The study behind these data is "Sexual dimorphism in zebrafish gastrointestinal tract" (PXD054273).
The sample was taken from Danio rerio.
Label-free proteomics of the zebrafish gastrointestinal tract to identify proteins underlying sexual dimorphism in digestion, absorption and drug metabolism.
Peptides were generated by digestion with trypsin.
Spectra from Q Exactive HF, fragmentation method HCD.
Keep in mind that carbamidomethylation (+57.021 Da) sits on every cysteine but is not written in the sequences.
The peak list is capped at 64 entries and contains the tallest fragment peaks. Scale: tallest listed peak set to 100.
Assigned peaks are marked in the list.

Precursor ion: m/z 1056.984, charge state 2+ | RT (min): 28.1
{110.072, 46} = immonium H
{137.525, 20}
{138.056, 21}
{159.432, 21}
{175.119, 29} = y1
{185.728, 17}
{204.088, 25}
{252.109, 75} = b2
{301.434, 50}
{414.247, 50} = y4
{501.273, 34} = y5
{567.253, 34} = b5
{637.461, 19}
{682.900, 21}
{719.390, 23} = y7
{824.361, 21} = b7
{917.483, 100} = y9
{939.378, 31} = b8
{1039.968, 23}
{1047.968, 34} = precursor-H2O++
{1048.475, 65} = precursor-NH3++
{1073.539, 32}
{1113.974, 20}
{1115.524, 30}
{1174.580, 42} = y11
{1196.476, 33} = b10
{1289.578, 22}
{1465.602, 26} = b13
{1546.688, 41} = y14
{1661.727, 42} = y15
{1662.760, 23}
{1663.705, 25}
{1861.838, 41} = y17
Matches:
1. HNSIDEQDQEPTAFSPAAR: almost certain
Modified residues: none | Formula: C88H133N27O34 | Explained intensity: 67% | Cleavages seen: 11 of 18 | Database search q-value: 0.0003 | Protein match: Lysosomal alpha-glucosidase isoform X1 (gaa2, A0A8M3AXU8) | Residues: 706-724